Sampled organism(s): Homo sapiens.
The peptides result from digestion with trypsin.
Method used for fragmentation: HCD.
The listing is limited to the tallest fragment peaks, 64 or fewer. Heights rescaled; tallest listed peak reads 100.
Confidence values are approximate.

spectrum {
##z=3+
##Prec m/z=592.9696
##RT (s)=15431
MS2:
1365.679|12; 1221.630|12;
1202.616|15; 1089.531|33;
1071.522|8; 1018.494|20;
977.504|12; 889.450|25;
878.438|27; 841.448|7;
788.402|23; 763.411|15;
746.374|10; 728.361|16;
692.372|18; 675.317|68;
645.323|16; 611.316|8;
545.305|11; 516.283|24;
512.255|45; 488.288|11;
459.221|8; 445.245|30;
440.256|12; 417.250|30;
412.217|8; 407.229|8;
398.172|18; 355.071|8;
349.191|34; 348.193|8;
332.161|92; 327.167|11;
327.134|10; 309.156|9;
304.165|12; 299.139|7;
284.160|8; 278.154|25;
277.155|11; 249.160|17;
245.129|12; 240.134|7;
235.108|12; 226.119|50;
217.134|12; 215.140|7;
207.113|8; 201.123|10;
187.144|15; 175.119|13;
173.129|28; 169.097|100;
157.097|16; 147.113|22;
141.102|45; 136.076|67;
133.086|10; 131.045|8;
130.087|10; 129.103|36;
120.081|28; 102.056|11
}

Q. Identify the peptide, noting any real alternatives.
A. {"[Carbamyl]-SIPAYLAETLYYAMK": "99%"}

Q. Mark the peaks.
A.
102.056,immonium E
129.103,y1-H2O
130.087,y1-NH3
131.045,b1
136.076,immonium Y
141.102,internal-PA-CO
147.113,y1
169.097,internal-PA
187.144,internal-TL-CO
207.113,internal-AY-CO
215.140,internal-TL
226.119,b2-H2O
235.108,internal-AY
249.160,internal-YL-CO
277.155,internal-YL
278.154,y2
299.139,internal-YY-CO
327.134,internal-YY
332.161,y3-NH3
348.193,internal-AYL
349.191,y3
398.172,internal-YYA
412.217,b4
445.245,internal-IPAY
512.255,y4
516.283,internal-PAYLA
645.323,internal-PAYLAE
675.317,y5
788.402,y6
889.450,y7
1018.494,y8
1071.522,y9-H2O
1089.531,y9
1202.616,y10
1365.679,y11

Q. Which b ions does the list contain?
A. b1 and b4.

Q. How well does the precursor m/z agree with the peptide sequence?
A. m/z calculated: 592.9674. Resulting error: +3.7 ppm.